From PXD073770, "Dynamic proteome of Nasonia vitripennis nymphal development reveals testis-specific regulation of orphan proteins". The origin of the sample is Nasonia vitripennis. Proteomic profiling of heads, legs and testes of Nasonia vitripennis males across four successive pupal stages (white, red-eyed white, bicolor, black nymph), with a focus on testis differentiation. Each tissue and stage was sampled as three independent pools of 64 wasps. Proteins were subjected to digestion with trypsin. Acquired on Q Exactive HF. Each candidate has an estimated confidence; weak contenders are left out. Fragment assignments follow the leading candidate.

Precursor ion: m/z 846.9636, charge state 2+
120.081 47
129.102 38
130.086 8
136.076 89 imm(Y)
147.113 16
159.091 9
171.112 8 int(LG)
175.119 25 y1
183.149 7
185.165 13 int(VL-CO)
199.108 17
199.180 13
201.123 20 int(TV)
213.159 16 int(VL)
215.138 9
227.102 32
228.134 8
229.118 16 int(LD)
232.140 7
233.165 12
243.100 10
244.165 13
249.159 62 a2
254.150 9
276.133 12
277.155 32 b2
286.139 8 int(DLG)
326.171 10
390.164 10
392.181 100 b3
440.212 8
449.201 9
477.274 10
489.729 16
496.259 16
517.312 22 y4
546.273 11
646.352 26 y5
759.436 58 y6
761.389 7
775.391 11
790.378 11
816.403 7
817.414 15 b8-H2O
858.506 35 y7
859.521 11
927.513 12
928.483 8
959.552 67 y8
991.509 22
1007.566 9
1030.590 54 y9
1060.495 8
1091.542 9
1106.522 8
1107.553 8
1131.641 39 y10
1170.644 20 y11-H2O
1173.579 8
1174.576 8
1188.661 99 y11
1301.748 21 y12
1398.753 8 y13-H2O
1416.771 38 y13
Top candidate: YLDLGTATVLETQLR
Match confidence: firm, 99%
Other contenders: none found
Mass error: +1.9 ppm; Bond coverage: 11 of 14; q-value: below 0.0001; From protein: Eukaryotic translation initiation factor 3 subunit H (100120190, A0A7M7LLN4); Organism: Nasonia vitripennis; Measured neutral mass: 1691.913 Da